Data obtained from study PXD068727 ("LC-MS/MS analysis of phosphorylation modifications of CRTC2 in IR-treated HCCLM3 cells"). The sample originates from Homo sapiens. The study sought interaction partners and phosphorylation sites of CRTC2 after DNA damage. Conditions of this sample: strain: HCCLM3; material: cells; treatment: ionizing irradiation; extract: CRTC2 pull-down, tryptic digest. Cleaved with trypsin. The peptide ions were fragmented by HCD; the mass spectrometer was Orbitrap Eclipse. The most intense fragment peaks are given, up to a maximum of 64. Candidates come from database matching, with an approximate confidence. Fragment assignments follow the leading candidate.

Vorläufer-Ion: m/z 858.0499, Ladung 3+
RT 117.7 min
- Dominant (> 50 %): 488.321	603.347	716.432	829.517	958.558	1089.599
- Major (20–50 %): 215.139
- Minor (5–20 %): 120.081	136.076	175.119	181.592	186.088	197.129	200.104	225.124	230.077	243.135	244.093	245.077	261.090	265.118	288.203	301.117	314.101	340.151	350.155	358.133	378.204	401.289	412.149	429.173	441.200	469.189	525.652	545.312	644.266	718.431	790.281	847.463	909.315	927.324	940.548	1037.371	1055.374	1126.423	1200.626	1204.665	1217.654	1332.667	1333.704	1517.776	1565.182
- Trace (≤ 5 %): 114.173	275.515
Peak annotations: 120.081 -> immonium F, 175.119 -> y1, 186.088 -> internal AN, 200.104 -> internal AQ, 215.139 -> a2, 225.124 -> b2-H2O, 230.077 -> internal ND, 243.135 -> b2, 244.093 -> internal DQ, 245.077 -> internal DE, 261.090 -> internal ME, 288.203 -> y2, 301.117 -> internal AND, 340.151 -> b3-H2O, 401.289 -> y3, 429.173 -> internal QAND, 469.189 -> b4-H2O, 488.321 -> y4, 603.347 -> y5, 716.432 -> y6, 829.517 -> y7, 909.315 -> b7-H2O, 927.324 -> b7, 940.548 -> y8-H2O, 958.558 -> y8, 1037.371 -> b8-H2O, 1055.374 -> b8, 1089.599 -> y9, 1126.423 -> b9, 1200.626 -> y10-NH3, 1217.654 -> y10, 1517.776 -> y13
Candidates, best first:
1. ELDEC[Cysteinyl]FAQANDQMEILDSLIR [fairly confident, 85%]
Modifications: cysteinylation on C5
Calculated monoisotopic mass: 2571.1291 Da
Precursor mass error: -0.5 ppm
Explained intensity: 82%
Bond coverage: 14 of 20
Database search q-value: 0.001
From protein: Desmoplakin (DSP, P15924)
Residues: 106-126
Precursor neutral mass: 2571.128 Da
Order taken from the database: E1-L2, D3-A7, N10-D11